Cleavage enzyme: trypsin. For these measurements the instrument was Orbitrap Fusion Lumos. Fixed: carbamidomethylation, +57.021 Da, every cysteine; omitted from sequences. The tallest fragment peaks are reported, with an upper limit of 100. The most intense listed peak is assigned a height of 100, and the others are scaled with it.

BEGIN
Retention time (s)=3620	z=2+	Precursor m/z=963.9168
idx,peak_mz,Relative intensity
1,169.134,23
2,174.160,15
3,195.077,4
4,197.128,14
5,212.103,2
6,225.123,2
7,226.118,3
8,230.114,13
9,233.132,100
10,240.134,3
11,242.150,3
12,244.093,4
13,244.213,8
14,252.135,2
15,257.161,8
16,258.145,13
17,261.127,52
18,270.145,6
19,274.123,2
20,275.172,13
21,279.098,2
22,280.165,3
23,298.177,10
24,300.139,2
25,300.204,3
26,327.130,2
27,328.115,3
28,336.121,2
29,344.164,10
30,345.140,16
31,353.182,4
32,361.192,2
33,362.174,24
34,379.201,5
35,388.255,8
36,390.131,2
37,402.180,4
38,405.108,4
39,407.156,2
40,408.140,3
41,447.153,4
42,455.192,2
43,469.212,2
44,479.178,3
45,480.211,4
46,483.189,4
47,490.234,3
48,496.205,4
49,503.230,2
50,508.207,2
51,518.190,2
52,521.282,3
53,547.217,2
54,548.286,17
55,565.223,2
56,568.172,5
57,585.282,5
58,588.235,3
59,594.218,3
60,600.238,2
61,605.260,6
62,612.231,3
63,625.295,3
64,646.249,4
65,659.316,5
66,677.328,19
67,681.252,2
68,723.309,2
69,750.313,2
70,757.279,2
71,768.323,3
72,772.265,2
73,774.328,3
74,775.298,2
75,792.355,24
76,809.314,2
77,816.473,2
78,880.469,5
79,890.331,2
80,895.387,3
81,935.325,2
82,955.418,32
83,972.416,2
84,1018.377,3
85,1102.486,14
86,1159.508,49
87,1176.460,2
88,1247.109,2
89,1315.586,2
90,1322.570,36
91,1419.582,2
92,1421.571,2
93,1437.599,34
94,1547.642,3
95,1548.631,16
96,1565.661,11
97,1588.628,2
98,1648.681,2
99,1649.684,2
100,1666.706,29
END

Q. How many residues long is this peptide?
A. The peptide is 15 residues long.

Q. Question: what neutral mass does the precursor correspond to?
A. 1925.819 Da, calculated as (m/z − 1.00728) × 2.

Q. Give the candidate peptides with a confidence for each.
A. M(+15.99)ITQDYGFYDECIQK
Confidence in the match: 0.99

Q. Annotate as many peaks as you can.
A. y2 = 275.172, y3 = 388.255, y4 = 548.286, y5 = 677.328, y6 = 792.355, y7 = 955.418, y8 = 1102.486, y9 = 1159.508, y10 = 1322.570, y11 = 1437.599, y12 = 1565.661, y13 = 1666.706, b2 = 261.127, b3 = 362.174, b4 = 490.234, b5 = 605.260, b6 = 768.323, b8 = 972.416, y2-18 = 257.161, y2-17 = 258.145, y5-18 = 659.316, y7-18^2+ = 469.212, y11-18 = 1419.582, y12-18 = 1547.642, y12-17 = 1548.631, y12-18^2+ = 774.328, y13-18 = 1648.681, y13-17 = 1649.684, b2-64 = 197.128, b3-64 = 298.177, b3-18 = 344.164, b5-17 = 588.235, b6-18 = 750.313, a2 = 233.132, internal-TQ-18 = 212.103, internal-TQ = 230.114, internal-IQ = 242.150, internal-QD = 244.093, internal-CI = 274.123, internal-DY = 279.098, internal-TQD-18 = 327.130, internal-DYG = 336.121, internal-TQD = 345.140, internal-YDE-18 = 390.131, internal-CIQ = 402.180, internal-DEC = 405.108, internal-QDY = 407.156, internal-YDE = 408.140, internal-DYGF = 483.189, internal-TQDY = 508.207, internal-DECI = 518.190, internal-YDEC = 568.172

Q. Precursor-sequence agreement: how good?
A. That is an error of +0.8 ppm, since the calculated m/z is 963.9161.

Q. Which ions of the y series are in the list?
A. y2, y3, y4, y5, y6, y7, y8, y9, y10, y11, y12 and y13.

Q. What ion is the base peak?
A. The signal at m/z 233.132 is annotated a2: the first 2 residues (MI), charge 1+, minus CO.

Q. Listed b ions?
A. b2, b3, b4, b5, b6 and b8.